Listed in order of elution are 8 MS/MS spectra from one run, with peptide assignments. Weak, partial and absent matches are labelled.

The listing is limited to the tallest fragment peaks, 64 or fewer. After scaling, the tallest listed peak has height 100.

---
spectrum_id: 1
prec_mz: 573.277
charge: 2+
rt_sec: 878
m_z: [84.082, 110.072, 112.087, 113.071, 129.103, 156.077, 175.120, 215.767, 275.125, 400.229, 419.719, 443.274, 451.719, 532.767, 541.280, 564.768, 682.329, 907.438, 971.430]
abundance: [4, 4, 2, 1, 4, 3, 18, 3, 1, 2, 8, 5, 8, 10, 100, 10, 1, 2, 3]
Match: KDRETM[Oxidation]GHR, 0.90
Mods: oxidation on M6
Theoretical neutral mass: 1144.5407 Da
Bond coverage: 3 of 8
Measured neutral mass: 1144.539 Da
Labelled peaks:
84.082 → imm. K-NH3
110.072 → imm. H
112.087 → imm. R-NH3
175.120 → y1
400.229 → b3
419.719 → y7-CH4SO++
451.719 → y7++
541.280 → prec-CH4SO++
564.768 → prec-NH3++
682.329 → y6-CH4SO
907.438 → b8-CH4SO
971.430 → b8

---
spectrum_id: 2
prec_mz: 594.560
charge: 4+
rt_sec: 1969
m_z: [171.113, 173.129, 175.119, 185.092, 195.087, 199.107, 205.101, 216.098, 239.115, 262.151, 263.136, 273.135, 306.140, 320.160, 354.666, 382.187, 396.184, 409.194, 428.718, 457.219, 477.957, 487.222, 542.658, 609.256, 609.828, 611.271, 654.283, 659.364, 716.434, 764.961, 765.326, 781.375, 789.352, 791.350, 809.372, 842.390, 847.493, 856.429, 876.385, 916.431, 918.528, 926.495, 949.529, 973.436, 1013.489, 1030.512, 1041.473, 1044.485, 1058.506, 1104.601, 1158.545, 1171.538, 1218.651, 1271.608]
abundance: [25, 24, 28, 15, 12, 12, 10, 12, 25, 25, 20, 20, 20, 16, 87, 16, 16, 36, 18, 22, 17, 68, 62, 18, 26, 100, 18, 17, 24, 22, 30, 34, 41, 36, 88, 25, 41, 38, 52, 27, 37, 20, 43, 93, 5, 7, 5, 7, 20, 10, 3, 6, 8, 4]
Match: LNRQQTDMAVNWAGGLHHAKK, 0.90
Mods: none
Theoretical neutral mass: 2374.2077 Da
Bond coverage: 6 of 20
Measured neutral mass: 2374.211 Da
Labelled peaks:
428.718 → b7++
609.828 → y11++
659.364 → y12++
847.493 → y8
856.429 → b7
918.528 → y9
1030.512 → a9
1041.473 → b9-NH3
1058.506 → b9
1104.601 → y10
1218.651 → y11
1271.608 → b11

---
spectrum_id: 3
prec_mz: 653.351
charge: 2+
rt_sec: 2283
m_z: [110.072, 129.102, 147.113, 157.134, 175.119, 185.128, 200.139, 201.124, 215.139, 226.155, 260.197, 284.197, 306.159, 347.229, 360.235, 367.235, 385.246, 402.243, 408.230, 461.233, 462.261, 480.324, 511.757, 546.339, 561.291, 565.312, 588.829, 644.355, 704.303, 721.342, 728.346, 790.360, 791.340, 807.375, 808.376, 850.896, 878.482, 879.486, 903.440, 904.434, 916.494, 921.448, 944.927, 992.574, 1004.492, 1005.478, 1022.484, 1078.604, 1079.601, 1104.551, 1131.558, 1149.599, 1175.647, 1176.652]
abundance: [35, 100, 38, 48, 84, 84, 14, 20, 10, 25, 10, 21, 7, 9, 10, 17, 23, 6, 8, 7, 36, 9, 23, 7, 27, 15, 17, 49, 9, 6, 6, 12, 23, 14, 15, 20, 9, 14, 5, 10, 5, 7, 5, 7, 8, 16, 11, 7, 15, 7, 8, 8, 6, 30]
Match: ALVTLSSGDMRR, 0.99
Mods: none
Theoretical neutral mass: 1304.6871 Da
Bond coverage: 7 of 11
Measured neutral mass: 1304.687 Da
Labelled peaks:
157.134 → a2
175.119 → y1
185.128 → b2
201.124 → internal VT
215.139 → internal TL
284.197 → b3
367.235 → b4-H2O
385.246 → b4
461.233 → y8++
462.261 → y3
480.324 → b5-H2O
511.757 → y9++
561.291 → y10++
721.342 → y6
790.360 → y7-H2O
791.340 → y7-NH3
808.376 → y7
903.440 → y8-H2O
904.434 → y8-NH3
1004.492 → y9-H2O
1005.478 → y9-NH3
1104.551 → y10-NH3
Likely also present: KPSISITTESLK (2+, m/z 652.38): y1 147.113, b2 226.155, y2 260.197, y3 347.229, y8 878.482, y10 1078.604, y11 1175.647

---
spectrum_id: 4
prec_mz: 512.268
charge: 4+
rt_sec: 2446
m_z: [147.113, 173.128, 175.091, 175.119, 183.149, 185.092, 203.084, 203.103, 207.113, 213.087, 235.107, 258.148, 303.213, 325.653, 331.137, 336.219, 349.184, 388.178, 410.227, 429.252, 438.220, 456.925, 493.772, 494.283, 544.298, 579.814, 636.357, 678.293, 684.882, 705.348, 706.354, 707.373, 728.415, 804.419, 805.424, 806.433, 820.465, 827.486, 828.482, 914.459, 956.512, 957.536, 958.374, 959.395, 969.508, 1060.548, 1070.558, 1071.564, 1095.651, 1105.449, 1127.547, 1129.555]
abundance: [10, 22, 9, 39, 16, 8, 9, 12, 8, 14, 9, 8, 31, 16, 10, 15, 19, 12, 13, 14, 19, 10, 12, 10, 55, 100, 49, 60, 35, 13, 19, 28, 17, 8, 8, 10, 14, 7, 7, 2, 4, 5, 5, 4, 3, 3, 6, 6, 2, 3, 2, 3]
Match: GGSHPNAGPLATEADRVIQR, 0.90
Mods: none
Theoretical neutral mass: 2045.0402 Da
Bond coverage: 8 of 19
Measured neutral mass: 2045.043 Da
Labelled peaks:
175.119 → y1
331.137 → b8-NH3++
336.219 → y5++
388.178 → b9++
429.252 → y7++
456.925 → y12+++
493.772 → y8++
544.298 → y9++
579.814 → y10++
636.357 → y11++
678.293 → b8
684.882 → y12++
969.508 → y8-NH3
1070.558 → y9-NH3
1071.564 → y9-NH3 M+1

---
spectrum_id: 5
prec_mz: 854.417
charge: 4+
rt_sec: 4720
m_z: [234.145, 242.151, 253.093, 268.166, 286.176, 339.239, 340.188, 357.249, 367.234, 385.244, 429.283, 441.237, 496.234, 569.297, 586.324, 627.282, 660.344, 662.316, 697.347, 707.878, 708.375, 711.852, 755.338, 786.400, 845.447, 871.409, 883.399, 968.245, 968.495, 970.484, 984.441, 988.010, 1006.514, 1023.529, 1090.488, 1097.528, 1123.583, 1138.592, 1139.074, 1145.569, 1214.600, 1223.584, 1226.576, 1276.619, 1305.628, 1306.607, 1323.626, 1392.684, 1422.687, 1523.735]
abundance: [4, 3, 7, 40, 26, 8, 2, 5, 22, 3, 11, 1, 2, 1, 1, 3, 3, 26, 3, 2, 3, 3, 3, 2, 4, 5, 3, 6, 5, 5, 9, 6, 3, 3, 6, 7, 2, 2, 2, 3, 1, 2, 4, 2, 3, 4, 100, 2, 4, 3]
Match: DHPFGFVAVPTKNPDGTMNLMNWECAIPGKK, 0.60 / none of these, 0.40
Measured neutral mass: 3413.639 Da
Labelled peaks:
253.093 → b2
429.283 → y4
697.347 → b13-NH3++
845.447 → y8
871.409 → b8
970.484 → b9
1145.569 → y10
1276.619 → y11
1422.687 → y26-NH3++

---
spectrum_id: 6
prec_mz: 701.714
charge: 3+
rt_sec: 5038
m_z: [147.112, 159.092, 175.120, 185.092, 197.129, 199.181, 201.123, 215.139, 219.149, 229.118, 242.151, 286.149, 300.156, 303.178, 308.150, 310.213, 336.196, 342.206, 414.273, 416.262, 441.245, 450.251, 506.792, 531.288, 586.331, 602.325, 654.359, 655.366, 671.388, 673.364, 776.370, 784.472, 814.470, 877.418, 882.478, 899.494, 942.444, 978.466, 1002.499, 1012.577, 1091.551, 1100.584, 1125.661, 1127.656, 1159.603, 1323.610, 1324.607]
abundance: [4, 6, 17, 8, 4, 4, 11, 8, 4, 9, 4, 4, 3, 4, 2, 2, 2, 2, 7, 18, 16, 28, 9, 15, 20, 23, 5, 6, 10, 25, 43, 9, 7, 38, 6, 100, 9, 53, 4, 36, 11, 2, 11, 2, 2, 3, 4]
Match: QTRLTAIDILTTCAADIQR, 0.99
Mods: none
Theoretical neutral mass: 2102.1154 Da
Bond coverage: 13 of 18
Measured neutral mass: 2102.120 Da
Labelled peaks:
175.120 → y1
197.129 → internal LT-H2O
201.123 → internal ID-CO
215.139 → internal LT
229.118 → internal ID
242.151 → internal IQ
286.149 → y2-NH3
300.156 → internal AID
303.178 → y2
336.196 → b6++
416.262 → y3
441.245 → b8-H2O++
450.251 → b8++
506.792 → b9++
531.288 → y4
602.325 → y5
654.359 → b6-NH3
671.388 → b6
673.364 → y6
776.370 → y7
784.472 → b7
877.418 → y8
899.494 → b8
978.466 → y9
1012.577 → b9
1091.551 → y10
1125.661 → b10

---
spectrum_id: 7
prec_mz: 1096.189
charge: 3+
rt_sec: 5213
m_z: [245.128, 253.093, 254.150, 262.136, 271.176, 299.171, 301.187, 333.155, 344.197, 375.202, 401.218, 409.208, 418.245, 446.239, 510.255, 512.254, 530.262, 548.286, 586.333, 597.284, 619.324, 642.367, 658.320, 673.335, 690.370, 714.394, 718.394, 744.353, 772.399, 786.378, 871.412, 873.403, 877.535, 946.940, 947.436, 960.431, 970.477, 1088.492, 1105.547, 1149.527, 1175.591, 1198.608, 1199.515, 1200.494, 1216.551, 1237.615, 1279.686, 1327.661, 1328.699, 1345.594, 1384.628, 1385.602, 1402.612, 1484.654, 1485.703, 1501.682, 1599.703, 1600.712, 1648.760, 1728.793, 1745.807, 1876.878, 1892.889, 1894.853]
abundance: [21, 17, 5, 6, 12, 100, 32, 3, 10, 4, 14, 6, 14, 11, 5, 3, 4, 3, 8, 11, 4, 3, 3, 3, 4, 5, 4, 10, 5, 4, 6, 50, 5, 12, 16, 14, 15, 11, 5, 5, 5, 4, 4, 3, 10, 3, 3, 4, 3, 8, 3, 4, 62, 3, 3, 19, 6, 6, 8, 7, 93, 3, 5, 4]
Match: DHPFGFVAVPTKNPDGTMNLMNWECAIPGK, 0.60 / none of these, 0.40
Measured neutral mass: 3285.545 Da
Labelled peaks:
253.093 → b2
301.187 → y3
871.412 → b8
947.436 → b18-H2O++
970.477 → b9
1484.654 → b27-H2O++
1894.853 → b18-NH3

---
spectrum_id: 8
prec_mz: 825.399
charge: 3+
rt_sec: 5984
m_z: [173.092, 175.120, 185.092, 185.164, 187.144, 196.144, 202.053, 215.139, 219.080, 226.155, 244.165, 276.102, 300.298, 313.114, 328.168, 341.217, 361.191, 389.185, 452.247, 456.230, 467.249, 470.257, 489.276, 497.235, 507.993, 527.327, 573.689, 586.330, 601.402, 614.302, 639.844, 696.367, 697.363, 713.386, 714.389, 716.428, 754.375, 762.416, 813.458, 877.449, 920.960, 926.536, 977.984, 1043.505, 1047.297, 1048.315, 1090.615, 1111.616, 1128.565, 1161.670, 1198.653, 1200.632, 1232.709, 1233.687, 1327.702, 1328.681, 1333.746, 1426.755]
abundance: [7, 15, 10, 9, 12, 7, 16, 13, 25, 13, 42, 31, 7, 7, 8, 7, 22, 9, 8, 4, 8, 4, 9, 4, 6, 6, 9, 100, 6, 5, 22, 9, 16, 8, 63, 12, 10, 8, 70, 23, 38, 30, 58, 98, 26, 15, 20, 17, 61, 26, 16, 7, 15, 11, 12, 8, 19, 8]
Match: AM[Oxidation]GIMNSFVNDIFERIASEASR, 0.90
Mods: oxidation on M2
Theoretical neutral mass: 2473.1730 Da
Bond coverage: 10 of 21
Measured neutral mass: 2473.175 Da
Labelled peaks:
175.120 → y1
219.080 → b2
276.102 → b3
361.191 → a4
389.185 → b4
456.230 → b5-CH4SO
639.844 → y11++
697.363 → y12++
754.375 → y13++
877.449 → y15++
920.960 → y16++
977.984 → y17++
1043.505 → y18++
1128.565 → y20++

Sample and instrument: Sample from Mus musculus. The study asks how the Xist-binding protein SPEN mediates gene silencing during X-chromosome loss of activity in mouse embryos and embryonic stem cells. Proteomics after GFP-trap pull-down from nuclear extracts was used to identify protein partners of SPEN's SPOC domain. Sample conditions: material: nuclear extract; extract: GFP-trap immunoprecipitate. The enzyme used for digestion was trypsin. The peptide ions were fragmented by HCD; the mass spectrometer was Q Exactive HF-X.